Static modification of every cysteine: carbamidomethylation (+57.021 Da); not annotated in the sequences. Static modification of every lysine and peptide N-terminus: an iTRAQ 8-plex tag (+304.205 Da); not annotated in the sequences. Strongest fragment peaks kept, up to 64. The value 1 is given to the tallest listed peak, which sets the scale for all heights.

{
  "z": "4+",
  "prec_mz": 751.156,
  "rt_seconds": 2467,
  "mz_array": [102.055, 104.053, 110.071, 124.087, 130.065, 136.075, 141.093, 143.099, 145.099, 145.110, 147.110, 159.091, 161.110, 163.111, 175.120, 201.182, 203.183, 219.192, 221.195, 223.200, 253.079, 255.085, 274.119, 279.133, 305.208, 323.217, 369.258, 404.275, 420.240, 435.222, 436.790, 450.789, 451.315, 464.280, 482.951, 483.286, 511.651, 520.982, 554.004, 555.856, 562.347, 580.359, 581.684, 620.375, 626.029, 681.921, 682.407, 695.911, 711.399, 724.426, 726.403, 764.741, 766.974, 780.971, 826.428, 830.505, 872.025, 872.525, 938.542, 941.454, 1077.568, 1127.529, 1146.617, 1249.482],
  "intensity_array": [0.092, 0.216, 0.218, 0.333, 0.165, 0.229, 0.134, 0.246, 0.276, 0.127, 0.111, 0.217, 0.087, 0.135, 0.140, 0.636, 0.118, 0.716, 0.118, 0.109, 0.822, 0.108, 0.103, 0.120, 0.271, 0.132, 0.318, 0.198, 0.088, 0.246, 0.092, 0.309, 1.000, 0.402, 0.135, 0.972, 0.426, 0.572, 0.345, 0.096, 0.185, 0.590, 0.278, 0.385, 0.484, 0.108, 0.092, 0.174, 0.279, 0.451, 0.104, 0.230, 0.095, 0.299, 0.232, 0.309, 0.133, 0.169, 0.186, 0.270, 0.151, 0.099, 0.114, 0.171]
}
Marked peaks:
451.315 y1 +K
580.359 y2 +E
711.399 y3 +M
826.428 y4 +D
941.454 y5 +D
1127.529 y6 +W
369.258 b1++ +K
450.789 b2++ +Y
555.856 b4++ +PI
620.375 b5++ +E
830.505 b9++
554.004 b9+++
562.347 y2-H2O
872.025 b10-H2O++
872.525 b10-NH3++
102.055 immonium E
104.053 immonium M
110.071 immonium H
136.075 immonium Y
159.091 immonium W
Potential peptides:
1) KYPIEHGIITNWDDMEK, 0.99
Elemental formula: C115[13C]21H213N32[15N]3O38S
Explained intensity: 34%
Backbone bonds with an ion: 11 of 16
Neutral mass: 3000.595 Da
Cleavage: one end was not made by the enzyme

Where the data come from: The sample under study is from Penaeus vannamei. Experimental condition: material: hepatopancreas; treatment: white spot syndrome virus infection; time: 12 h post infection. Cleaved with trypsin. Instrument: Q Exactive HF.